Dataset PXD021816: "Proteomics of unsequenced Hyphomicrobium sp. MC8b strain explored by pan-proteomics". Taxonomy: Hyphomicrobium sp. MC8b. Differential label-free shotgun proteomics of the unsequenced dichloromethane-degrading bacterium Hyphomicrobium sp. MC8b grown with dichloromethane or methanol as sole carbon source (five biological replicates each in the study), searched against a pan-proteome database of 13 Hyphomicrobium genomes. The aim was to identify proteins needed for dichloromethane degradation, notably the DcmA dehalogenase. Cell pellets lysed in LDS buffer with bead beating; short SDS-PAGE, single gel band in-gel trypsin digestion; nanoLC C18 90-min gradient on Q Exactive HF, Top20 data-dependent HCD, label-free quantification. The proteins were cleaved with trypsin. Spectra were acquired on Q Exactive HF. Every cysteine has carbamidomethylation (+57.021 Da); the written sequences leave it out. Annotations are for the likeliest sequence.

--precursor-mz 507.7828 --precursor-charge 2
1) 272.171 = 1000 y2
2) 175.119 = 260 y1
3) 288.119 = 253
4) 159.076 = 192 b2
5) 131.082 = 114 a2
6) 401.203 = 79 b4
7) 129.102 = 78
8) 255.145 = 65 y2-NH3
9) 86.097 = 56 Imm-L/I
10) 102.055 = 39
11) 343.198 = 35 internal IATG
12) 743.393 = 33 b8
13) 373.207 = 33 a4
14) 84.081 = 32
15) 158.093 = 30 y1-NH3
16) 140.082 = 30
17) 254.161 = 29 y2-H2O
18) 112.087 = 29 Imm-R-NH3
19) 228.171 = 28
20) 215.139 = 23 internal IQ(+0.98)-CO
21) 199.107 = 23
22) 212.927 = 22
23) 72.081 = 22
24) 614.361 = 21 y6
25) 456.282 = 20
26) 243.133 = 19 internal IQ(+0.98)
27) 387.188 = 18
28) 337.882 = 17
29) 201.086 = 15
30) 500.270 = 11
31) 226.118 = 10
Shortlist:
1) ASIQ(+0.98)IATGPR [outside chance, 35%]
2) anything else [favoured, 65%]
Neutral mass: 1013.551 Da